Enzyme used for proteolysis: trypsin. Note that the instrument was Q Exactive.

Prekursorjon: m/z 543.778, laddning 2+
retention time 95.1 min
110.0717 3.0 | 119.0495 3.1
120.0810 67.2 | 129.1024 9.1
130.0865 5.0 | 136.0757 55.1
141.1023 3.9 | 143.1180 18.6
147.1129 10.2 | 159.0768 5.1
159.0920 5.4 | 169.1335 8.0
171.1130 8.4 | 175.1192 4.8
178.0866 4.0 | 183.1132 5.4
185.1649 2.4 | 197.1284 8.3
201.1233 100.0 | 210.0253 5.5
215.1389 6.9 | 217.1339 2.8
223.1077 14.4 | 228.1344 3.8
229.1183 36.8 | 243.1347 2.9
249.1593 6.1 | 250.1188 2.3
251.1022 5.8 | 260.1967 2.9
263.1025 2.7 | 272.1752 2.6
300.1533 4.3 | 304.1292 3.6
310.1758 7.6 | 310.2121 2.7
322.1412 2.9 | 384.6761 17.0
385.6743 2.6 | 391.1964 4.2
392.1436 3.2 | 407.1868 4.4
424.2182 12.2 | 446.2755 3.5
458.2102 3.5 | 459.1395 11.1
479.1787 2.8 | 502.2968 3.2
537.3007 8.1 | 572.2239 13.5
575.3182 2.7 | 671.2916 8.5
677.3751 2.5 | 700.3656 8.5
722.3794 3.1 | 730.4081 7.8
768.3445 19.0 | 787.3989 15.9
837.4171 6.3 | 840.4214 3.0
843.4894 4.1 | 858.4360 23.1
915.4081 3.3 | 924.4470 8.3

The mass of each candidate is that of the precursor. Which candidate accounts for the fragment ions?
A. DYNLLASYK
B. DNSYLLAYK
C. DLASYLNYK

C - DLASYLNYK.

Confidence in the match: 99%
Fragment matches: 201.1233 -> a2, 136.0757 -> immonium Y, 229.1183 -> b2, 858.4360 -> y7, 787.3989 -> y6, 424.2182 -> y3, 147.1129 -> y1, 129.1024 -> y1-H2O, 700.3656 -> y5, 537.3007 -> y4, 310.1758 -> y2, 159.0768 -> int(AS), 130.0865 -> y1-NH3, 300.1533 -> b3, 391.1964 -> int(YLN), 228.1344 -> int(LN), 304.1292 -> int(ASY-H2O), 840.4214 -> y7-H2O, 322.1412 -> int(ASY)
Looks chimeric with: YSDFEWLK (2+, m/z 544.26): 251.1022 -> b2, 260.1967 -> y2, 446.2755 -> y3, 575.3182 -> y4, 837.4171 -> y6, 924.4470 -> y7